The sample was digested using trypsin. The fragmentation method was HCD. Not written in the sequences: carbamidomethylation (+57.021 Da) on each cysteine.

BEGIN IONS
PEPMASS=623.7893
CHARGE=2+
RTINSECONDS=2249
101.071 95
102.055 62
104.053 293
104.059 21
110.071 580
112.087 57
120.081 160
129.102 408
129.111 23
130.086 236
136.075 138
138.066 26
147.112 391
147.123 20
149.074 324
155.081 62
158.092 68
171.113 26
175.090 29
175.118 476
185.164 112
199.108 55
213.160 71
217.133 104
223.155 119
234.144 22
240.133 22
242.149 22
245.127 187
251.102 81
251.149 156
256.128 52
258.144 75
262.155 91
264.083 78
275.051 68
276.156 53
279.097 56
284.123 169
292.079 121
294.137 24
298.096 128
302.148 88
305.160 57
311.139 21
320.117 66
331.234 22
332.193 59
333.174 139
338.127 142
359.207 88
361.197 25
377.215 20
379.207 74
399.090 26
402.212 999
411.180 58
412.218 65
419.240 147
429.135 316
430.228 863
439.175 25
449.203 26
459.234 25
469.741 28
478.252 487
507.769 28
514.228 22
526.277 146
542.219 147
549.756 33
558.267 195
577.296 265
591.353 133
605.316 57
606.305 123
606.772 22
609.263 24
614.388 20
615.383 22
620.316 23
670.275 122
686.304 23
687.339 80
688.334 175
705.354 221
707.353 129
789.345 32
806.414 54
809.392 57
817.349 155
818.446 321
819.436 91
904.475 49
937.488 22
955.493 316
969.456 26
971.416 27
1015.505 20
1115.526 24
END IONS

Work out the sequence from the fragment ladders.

Precursor at m/z 623.7893 and 2+, hence neutral mass 1245.564 Da.

y ions: C-terminus first, starting mass water plus a proton (19.018):
y1 147.112: +128.094 = K
y2 276.156: +129.044 = E
y3 333.174: +57.018 = G
y4 430.228: +97.054 = P
y5 577.296: +147.068 = F
y6 705.354: +128.058 = Q
y8 955.493: +250.139 = a gap (could be H + L/I, in either order)
y9 1115.526: +160.033 = C(+57.02)
Remainder from the last y ion to MH+: 131.05 = M

Reading the b ions from the N-terminus, with a proton (1.007) as the start:
b2 292.079: +291.072 = a gap (could be C(+57.02) + M, in either order)
b3 429.135: +137.056 = H
b4 542.219: +113.084 = L/I
b5 670.275: +128.056 = Q
b6 817.349: +147.074 = F
b8 971.416: +154.067 = a gap (could be G + P, in either order)
From the final b ion to the whole peptide (MH+ minus water): 257.14 = a gap (could be E + K, or R + T, in either order)

The peptide that matches is MCHLQFPGEK, with a calculated mass of 1245.563 Da. Telling L from I takes more than these masses.

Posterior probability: 99%
Assigned peaks: 101.07 = imm Q | 102.06 = imm E | 104.05 = imm M | 110.07 = imm H | 120.08 = imm F | 129.10 = y1-H2O+ | 130.09 = y1-NH3+ | 147.11 = y1+ | 155.08 = int PG | 217.13 = int FP-CO | 223.16 = int HL-CO | 242.15 = int LQ | 245.13 = int FP | 251.15 = int HL | 258.14 = y2-H2O+ | 264.08 = a2+ | 276.16 = y2+ | 284.12 = int PGE | 292.08 = b2+ | 298.10 = int CH | 302.15 = int FPG | 333.17 = y3+ | 379.21 = int HLQ | 411.18 = int CHL | 412.22 = y4-H2O+ | 429.14 = b3+ | 430.23 = y4+ | 469.74 = y8-NH3++ | 478.25 = y8++ | 514.23 = a4+ | 526.28 = int HLQF | 542.22 = b4+ | 549.76 = y9-NH3++ | 558.27 = y9++ | 577.30 = y5+ | 670.28 = b5+ | 687.34 = y6-H2O+ | 688.33 = y6-NH3+ | 705.35 = y6+ | 789.35 = a6+ | 817.35 = b6+ | 937.49 = y8-H2O+ | 955.49 = y8+ | 971.42 = b8+ | 1115.53 = y9+